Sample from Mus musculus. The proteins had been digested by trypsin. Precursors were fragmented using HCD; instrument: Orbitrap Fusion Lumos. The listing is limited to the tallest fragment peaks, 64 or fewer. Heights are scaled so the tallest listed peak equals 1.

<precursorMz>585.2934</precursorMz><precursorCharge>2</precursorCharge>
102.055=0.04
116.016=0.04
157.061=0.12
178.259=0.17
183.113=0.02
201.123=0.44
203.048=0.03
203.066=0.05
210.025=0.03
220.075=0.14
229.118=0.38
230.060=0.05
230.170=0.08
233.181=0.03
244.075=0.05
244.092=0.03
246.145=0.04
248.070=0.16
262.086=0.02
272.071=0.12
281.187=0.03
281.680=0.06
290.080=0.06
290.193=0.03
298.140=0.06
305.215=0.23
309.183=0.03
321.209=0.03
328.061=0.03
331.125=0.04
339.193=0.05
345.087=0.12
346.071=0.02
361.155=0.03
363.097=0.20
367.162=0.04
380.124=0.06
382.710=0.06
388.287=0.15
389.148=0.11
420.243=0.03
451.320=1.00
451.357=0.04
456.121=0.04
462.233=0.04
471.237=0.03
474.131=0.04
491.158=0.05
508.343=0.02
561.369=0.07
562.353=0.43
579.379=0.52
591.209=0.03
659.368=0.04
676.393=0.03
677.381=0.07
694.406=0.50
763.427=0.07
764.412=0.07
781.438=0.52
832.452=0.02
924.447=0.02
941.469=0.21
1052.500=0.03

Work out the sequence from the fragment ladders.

Precursor (2+) at m/z 585.2934: neutral mass 1168.572 Da.

y ions, from the C-terminus, starting at water plus a proton (19.018):
y1 451.320: +432.302 = K(+304.21)
y2 579.379: +128.059 = Q
y3 694.406: +115.027 = D
y4 781.438: +87.032 = S
y5 941.469: +160.031 = C(+57.02)
End of the y ladder to MH+: 228.11 = a gap consistent with D + L/I, or E + V, or M + P

Reading the b ions from the N-terminus, with a proton (1.007) as the start:
b2 229.118: +228.111 = a gap consistent with D + L/I, or E + V, or M + P
b3 389.148: +160.030 = C(+57.02)
b5 591.209: +202.061 = a gap consistent with A + M, or D + S
Last b -> MH+ - H2O (whole peptide): 560.36 = a gap consistent with K(+304.21) + Q

So far the sequence reads (228.111 Da)C[Carbamidomethyl]SDQK[TMTpro], with masses in place of the unread parts.

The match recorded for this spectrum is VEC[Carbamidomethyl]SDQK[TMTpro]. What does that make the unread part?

The gap of 228.111 is VE, calculated 228.111.
Whole peptide: calculated 1168.572 Da, measured 1168.572.

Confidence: firm, 98%
Ion assignments:
imm. E: 102.055
a2: 201.123
internal SD: 203.066
internal C[Carbamidomethyl]S-CO: 220.075
b2: 229.118
internal C[Carbamidomethyl]S-H2O: 230.060
internal DQ: 244.092
internal C[Carbamidomethyl]S: 248.070
internal EC[Carbamidomethyl]-CO: 262.086
internal EC[Carbamidomethyl]-H2O: 272.071
internal EC[Carbamidomethyl]: 290.080
intact tag: 305.215
internal SDQ: 331.125
internal C[Carbamidomethyl]SD-H2O: 345.087
a3: 361.155
internal C[Carbamidomethyl]SD: 363.097
y4-NH3²⁺: 382.710
b3: 389.148
y1: 451.320
y5-H2O²⁺: 462.233
y5²⁺: 471.237
internal C[Carbamidomethyl]SDQ: 491.158
y2-H2O: 561.369
y2-NH3: 562.353
y2: 579.379
b5: 591.209
y3-H2O: 676.393
y3-NH3: 677.381
y3: 694.406
y4-H2O: 763.427
y4-NH3: 764.412
y4: 781.438
y5-NH3: 924.447
y5: 941.469
y6-H2O: 1052.500